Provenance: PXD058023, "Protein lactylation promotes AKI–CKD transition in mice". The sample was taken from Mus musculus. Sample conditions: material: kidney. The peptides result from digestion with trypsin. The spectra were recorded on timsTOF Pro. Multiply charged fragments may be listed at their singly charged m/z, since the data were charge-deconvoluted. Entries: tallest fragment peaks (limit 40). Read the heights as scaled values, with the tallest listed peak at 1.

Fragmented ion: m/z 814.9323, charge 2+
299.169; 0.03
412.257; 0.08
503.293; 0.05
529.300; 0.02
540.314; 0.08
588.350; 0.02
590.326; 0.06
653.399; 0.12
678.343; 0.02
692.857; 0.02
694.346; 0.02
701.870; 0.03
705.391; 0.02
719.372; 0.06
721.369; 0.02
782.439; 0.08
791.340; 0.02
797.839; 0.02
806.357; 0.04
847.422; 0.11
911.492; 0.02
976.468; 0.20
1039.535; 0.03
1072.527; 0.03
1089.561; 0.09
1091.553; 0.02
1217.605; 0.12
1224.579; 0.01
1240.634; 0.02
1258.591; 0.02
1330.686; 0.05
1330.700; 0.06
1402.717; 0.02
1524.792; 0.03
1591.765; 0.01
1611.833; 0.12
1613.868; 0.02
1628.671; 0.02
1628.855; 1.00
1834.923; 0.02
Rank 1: NLALQLEQESNK(+86.04)R
Match confidence: fairly confident
Share of listed intensity explained: 79%
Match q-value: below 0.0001
Source protein: Rho-associated protein kinase 1 (Rock1, P70335)
Position in protein: 771-783
Taxon: Mus musculus
Peak labels:
  503.293 y3
  590.326 y4
  719.372 y5
  847.422 y6
  976.468 y7
  1089.561 y8
  1217.605 y9
  1330.700 y10
  299.169 b3
  412.257 b4
  540.314 b5
  653.399 b6
  782.439 b7
  1039.535 b9
  1240.634 b11
  1072.527 y8-17
  692.857 y11-17^2
  1628.855 precursor